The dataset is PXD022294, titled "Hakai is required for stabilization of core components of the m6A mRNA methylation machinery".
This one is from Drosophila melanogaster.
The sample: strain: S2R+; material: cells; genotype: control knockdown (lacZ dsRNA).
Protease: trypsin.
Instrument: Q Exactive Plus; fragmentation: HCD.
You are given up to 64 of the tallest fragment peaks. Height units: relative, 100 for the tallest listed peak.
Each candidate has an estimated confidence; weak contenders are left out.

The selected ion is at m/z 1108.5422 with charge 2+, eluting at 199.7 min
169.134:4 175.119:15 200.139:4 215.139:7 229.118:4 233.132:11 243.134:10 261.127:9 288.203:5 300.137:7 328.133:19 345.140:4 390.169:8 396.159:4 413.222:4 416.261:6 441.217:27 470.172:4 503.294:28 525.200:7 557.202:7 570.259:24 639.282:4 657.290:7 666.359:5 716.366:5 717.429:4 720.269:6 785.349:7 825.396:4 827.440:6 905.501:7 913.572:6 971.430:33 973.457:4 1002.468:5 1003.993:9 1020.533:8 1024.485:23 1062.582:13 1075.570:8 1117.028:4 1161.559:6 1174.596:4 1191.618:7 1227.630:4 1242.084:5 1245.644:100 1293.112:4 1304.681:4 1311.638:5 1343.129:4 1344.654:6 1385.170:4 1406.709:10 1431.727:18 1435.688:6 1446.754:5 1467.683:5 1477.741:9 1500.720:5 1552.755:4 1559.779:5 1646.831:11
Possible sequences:
1) C(nem)VLESQWPQDSTTISQIR (very likely)
Modifications: N-ethylmaleimide on C1 | Formula: C95H150N26O33S | Calculated mass: 2215.0579 Da | Precursor error: +5.4 ppm | Intensity explained: 58% | Bond coverage: 13 of 17 | From protein: DENN domain-containing protein Crag (Crag, Q9W3D3) | Taxon: Drosophila melanogaster
Peak identities: 175.119: y1 +R | 288.203: y2 +I | 416.261: y3 +Q | 503.294: y4 +S | 717.429: y6 +TI | 905.501: y8 +ST | 1020.533: y9 +D | 1245.644: y11 +PQ | 1431.727: y12 +W | 716.366: y12(2+) | 1559.779: y13 +Q | 328.133: b2 +C(nem)V | 441.217: b3 +L | 570.259: b4 +E | 657.290: b5 +S | 785.349: b6 +Q | 971.430: b7 +W | 1227.630: y11-18 | 639.282: b5-18 | 300.137: a2 | 413.222: a3 | 215.139: TI internal | 243.134: LE internal | 345.140: ESQ internal